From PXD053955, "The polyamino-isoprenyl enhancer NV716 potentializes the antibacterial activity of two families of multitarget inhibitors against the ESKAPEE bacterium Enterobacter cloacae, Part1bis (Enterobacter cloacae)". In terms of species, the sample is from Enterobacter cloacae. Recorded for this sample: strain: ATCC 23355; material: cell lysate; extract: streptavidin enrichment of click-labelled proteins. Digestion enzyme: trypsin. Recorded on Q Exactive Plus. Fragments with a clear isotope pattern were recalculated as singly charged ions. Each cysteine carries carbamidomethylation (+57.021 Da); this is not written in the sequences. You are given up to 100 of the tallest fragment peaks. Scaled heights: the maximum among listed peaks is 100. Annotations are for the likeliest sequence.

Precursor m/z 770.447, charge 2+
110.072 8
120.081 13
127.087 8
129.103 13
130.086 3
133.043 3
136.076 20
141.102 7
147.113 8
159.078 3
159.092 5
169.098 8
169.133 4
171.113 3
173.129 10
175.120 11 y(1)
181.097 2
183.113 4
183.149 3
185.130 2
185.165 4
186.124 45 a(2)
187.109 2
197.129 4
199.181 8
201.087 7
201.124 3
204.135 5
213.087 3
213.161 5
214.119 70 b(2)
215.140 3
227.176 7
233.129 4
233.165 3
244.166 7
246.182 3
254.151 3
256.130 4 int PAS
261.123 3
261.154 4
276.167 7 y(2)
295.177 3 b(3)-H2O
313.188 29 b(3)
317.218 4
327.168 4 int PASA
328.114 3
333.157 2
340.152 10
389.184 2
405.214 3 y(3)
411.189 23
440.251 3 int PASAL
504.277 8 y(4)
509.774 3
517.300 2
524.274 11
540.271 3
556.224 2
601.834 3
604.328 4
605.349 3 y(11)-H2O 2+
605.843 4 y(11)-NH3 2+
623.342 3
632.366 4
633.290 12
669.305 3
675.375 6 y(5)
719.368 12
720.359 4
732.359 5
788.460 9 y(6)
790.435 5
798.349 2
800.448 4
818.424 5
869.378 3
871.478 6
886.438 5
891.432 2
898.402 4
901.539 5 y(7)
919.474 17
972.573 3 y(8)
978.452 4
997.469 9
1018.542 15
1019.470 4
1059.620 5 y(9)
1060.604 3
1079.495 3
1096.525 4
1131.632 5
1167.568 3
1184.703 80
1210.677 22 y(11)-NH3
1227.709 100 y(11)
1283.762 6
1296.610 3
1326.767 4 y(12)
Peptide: NVVPASALLK[Carbamyl]VETR - 90%
Mods: carbamylation on K10 | Elemental formula: C67H118N20O21 | Calculated mass: 1538.8780 Da | Species: Enterobacter cloacae